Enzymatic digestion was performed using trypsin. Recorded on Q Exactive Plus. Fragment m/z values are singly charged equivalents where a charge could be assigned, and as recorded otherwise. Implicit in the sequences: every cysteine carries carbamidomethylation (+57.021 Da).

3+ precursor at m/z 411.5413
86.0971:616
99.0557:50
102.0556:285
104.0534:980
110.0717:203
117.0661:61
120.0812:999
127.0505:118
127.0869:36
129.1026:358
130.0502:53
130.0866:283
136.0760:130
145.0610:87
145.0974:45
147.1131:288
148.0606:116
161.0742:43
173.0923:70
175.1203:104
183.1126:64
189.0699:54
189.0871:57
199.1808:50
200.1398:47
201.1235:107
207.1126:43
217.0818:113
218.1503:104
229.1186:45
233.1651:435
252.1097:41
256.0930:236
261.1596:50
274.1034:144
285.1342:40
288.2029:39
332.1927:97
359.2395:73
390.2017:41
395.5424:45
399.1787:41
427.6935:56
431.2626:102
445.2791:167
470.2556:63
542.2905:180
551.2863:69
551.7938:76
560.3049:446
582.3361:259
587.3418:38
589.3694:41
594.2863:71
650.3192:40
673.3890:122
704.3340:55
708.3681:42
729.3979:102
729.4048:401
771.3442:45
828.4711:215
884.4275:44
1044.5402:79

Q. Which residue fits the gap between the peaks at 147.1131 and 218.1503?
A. Gap 71.0372: alanine (A), residue mass 71.0371.

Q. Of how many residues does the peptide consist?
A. 11 residues.

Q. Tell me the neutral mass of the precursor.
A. 1231.602 Da, where the mass equals 3 times (m/z − 1.00728).

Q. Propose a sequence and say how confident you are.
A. MGSEVFHNLAK
Reliability: very high, 99%

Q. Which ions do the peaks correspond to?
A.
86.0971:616 L/I immonium
99.0557:50 ?
102.0556:285 E immonium
104.0534:980 M immonium
110.0717:203 H immonium
117.0661:61 internal-GS-CO
120.0812:999 F immonium
127.0505:118 internal-GS-H2O
127.0869:36 ?
129.1026:358 y1-H2O
130.0502:53 ?
130.0866:283 y1-NH3
136.0760:130 ?
145.0610:87 internal-GS
145.0974:45 ?
147.1131:288 y1
148.0606:116 ?
161.0742:43 a2
173.0923:70 ?
175.1203:104 ?
183.1126:64 ?
189.0699:54 b2
189.0871:57 internal-SE-CO
199.1808:50 ?
200.1398:47 y2-H2O
201.1235:107 y2-NH3
207.1126:43 ?
217.0818:113 internal-SE
218.1503:104 y2
229.1186:45 internal-EV
233.1651:435 ?
252.1097:41 internal-HN
256.0930:236 internal-GSE-H2O
261.1596:50 ?
274.1034:144 internal-GSE
285.1342:40 internal-FH
288.2029:39 ?
332.1927:97 ?
359.2395:73 ?
390.2017:41 ?
395.5424:45 ?
399.1787:41 internal-FHN
427.6935:56 ?
431.2626:102 ?
445.2791:167 y4
470.2556:63 y8-H2O++
542.2905:180 y10-H2O++
551.2863:69 y10++
551.7938:76 ?
560.3049:446 ?
582.3361:259 y5
587.3418:38 ?
589.3694:41 ?
594.2863:71 ?
650.3192:40 ?
673.3890:122 ?
704.3340:55 ?
708.3681:42 ?
729.3979:102 ?
729.4048:401 y6
771.3442:45 ?
828.4711:215 y7
884.4275:44 ?
1044.5402:79 y9